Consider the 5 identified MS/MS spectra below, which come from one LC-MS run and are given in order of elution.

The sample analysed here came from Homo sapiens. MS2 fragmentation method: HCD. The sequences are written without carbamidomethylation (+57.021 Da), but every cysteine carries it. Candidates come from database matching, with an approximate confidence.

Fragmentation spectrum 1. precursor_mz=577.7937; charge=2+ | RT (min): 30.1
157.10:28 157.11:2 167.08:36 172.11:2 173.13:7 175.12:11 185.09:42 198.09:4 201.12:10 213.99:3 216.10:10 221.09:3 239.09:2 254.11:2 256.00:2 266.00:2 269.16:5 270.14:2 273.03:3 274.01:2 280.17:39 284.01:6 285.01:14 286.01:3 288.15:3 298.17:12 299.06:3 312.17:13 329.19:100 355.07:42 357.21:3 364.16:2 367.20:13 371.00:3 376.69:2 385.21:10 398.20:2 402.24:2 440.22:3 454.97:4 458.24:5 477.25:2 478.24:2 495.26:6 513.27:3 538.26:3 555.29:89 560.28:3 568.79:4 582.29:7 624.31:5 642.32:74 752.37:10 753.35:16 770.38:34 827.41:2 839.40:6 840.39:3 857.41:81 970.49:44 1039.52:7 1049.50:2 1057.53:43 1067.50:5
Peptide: PSLSQSPEPGR
Estimated probability: 99%
What each peak is:
m/z 157.10: a2
m/z 157.11: y1-H2O
m/z 167.08: b2-H2O
m/z 173.13: internal SL-CO
m/z 175.12: y1
m/z 185.09: b2
m/z 198.09: internal SQ-H2O
m/z 201.12: internal SL
m/z 216.10: internal SQ
m/z 270.14: internal SLS-H2O
m/z 280.17: b3-H2O
m/z 288.15: internal SLS
m/z 298.17: b3
m/z 312.17: y3-NH3
m/z 329.19: y3
m/z 357.21: a4
m/z 367.20: b4-H2O
m/z 376.69: y7-H2O(2+)
m/z 385.21: b4
m/z 440.22: y4-H2O
m/z 458.24: y4
m/z 495.26: b5-H2O
m/z 513.27: b5
m/z 538.26: y5-NH3
m/z 555.29: y5
m/z 568.79: precursor-H2O(2+)
m/z 582.29: b6-H2O
m/z 624.31: y6-H2O
m/z 642.32: y6
m/z 752.37: y7-H2O
m/z 753.35: y7-NH3
m/z 770.38: y7
m/z 839.40: y8-H2O
m/z 840.39: y8-NH3
m/z 857.41: y8
m/z 970.49: y9
m/z 1039.52: y10-H2O
m/z 1057.53: y10

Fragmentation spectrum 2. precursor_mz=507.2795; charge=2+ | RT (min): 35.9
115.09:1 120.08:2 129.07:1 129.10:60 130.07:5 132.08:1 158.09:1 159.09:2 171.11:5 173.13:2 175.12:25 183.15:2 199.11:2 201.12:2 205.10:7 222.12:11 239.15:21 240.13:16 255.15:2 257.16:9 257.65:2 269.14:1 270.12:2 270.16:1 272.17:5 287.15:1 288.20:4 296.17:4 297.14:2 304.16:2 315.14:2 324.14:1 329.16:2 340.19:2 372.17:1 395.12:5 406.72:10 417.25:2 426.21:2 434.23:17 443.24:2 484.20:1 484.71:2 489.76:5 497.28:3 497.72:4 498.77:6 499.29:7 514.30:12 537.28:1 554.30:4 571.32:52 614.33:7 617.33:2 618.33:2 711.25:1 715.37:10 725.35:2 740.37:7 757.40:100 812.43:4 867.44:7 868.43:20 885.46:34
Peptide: KQWGPLER
Estimated probability: 99%
What each peak is:
m/z 158.09: y1-NH3
m/z 159.09: immonium W
m/z 175.12: y1
m/z 239.15: b2-H2O
m/z 240.13: b2-NH3
m/z 257.16: b2
m/z 257.65: y4(2+)
m/z 287.15: internal QW-CO
m/z 304.16: y2
m/z 315.14: internal QW
m/z 340.19: internal PLE
m/z 372.17: internal QWG
m/z 417.25: y3
m/z 434.23: y7-H2O(2+)
m/z 443.24: b3
m/z 498.77: precursor-NH3(2+)
m/z 514.30: y4
m/z 571.32: y5
m/z 740.37: y6-NH3
m/z 757.40: y6
m/z 867.44: y7-H2O
m/z 868.43: y7-NH3
m/z 885.46: y7

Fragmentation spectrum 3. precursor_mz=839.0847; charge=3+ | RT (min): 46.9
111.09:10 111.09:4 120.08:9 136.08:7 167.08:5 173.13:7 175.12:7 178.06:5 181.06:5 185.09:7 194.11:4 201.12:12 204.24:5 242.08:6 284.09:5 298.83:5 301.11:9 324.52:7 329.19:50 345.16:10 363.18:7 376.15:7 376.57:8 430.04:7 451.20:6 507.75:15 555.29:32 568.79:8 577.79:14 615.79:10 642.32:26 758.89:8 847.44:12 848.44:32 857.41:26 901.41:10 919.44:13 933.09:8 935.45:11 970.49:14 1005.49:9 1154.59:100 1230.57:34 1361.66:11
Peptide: HPQPSLGDSLESIPSLSQSPEPGR
Estimated probability: 90%
What each peak is:
m/z 167.08: internal PS-H2O
m/z 173.13: internal SL-CO
m/z 175.12: y1
m/z 185.09: internal PS
m/z 201.12: internal SL
m/z 329.19: y3
m/z 345.16: b3-H2O
m/z 363.18: b3
m/z 451.20: b9-H2O(2+)
m/z 507.75: b10-H2O(2+)
m/z 555.29: y5
m/z 568.79: y11-H2O(2+)
m/z 577.79: y11(2+)
m/z 615.79: b12-H2O(2+)
m/z 642.32: y6
m/z 857.41: y8
m/z 901.41: b9-H2O
m/z 919.44: b9
m/z 970.49: y9
m/z 1154.59: y11
m/z 1230.57: b12-H2O
m/z 1361.66: b13

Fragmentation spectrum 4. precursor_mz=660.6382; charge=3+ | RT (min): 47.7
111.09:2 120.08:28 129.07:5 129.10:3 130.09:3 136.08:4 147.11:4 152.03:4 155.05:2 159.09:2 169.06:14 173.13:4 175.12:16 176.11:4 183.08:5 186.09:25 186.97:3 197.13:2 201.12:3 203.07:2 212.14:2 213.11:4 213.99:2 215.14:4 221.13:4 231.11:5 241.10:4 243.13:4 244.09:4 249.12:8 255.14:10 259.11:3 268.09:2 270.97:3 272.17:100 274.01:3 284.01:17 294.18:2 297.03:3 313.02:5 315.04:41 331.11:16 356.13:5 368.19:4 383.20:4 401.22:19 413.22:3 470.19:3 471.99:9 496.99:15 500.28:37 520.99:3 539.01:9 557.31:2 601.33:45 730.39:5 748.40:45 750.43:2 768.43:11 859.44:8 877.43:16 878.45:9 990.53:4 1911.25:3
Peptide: (+42.01)-QCLDSTDQLEFTVEPR
Estimated probability: 99%
What each peak is:
m/z 120.08: immonium F
m/z 173.13: internal TV-CO
m/z 175.12: y1
m/z 201.12: internal TV
m/z 203.07: internal DS
m/z 215.14: internal LE-CO
m/z 221.13: internal FT-CO
m/z 231.11: internal FT-H2O
m/z 243.13: internal LE
m/z 244.09: internal DQ
m/z 249.12: internal FT
m/z 255.14: y2-NH3
m/z 272.17: y2
m/z 331.11: b2
m/z 383.20: y3-H2O
m/z 401.22: y3
m/z 500.28: y4
m/z 601.33: y5
m/z 730.39: y6-H2O
m/z 748.40: y6
m/z 859.44: y7-H2O
m/z 877.43: y7
m/z 990.53: y8

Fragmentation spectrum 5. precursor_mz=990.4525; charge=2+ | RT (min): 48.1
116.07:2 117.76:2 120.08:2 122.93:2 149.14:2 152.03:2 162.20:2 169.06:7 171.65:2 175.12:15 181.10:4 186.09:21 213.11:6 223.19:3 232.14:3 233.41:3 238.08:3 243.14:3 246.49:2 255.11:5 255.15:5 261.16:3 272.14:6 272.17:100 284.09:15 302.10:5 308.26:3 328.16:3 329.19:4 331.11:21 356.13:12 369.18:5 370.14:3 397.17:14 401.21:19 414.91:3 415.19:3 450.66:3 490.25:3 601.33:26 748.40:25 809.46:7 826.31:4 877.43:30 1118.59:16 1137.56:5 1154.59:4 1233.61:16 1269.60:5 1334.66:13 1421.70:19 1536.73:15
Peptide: (+42.01)-QCLDSTDQLEFTVEPR
Estimated probability: 99%
What each peak is:
m/z 120.08: immonium F
m/z 175.12: y1
m/z 243.14: internal LE
m/z 255.15: y2-NH3
m/z 272.17: y2
m/z 331.11: b2
m/z 401.21: y3
m/z 601.33: y5
m/z 748.40: y6
m/z 877.43: y7
m/z 1118.59: y9
m/z 1233.61: y10
m/z 1334.66: y11
m/z 1421.70: y12
m/z 1536.73: y13